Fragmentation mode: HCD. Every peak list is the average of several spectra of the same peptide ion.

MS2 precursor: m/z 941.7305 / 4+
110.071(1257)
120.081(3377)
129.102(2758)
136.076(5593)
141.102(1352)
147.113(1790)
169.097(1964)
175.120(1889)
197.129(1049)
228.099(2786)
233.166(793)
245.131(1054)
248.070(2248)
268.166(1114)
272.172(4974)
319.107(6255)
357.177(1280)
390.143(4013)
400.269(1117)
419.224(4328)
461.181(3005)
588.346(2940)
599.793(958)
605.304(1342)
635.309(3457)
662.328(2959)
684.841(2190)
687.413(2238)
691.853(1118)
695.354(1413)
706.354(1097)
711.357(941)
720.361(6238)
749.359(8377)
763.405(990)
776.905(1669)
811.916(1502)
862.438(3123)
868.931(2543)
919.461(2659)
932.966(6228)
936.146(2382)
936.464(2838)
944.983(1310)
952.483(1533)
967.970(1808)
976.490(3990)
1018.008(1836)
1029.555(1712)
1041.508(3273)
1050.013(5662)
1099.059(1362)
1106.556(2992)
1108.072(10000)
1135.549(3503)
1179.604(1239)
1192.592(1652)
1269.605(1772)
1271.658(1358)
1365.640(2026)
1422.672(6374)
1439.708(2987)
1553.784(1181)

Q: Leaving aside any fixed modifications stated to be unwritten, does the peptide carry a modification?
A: Yes, modified as follows: oxidation on M23.

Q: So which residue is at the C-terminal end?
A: R = arginine.

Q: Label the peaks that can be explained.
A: 175.120 -> y1; 272.172 -> y2; 400.269 -> y3; 588.346 -> y5; 687.413 -> y6; 1029.555 -> y9; 811.916 -> y14^2; 868.931 -> y15^2; 919.461 -> y16^2; 976.490 -> y17^2; 1050.013 -> y18^2; 1106.556 -> y19^2; 169.097 -> b2; 268.166 -> b3; 1041.508 -> b10; 1269.605 -> b12; 635.309 -> b12^2; 691.853 -> b13^2; 1439.708 -> b14; 720.361 -> b14^2; 776.905 -> b15^2; 967.970 -> y17-17^2; 1018.008 -> y18-64^2; 711.357 -> b14-18^2; 141.102 -> a2; 197.129 -> int. PV; 110.071 -> imm(H); 120.081 -> imm(F); 136.076 -> imm(Y)

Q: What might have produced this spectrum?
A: APVYTVTHGDIDLGLLFNTNGFM(+15.99)LEENVVSTKPR [99%]

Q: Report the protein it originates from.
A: Zinc chaperone YjiA (yjiA, P24203), residues 180 to 213.

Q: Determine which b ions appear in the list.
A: b2, b3, b10, b12, b13, b14 and b15.

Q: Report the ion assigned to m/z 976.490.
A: The signal at m/z 976.490 corresponds to y17^2, namely the last 17 residues (NTNGFMLEENVVSTKPR), charge 2+.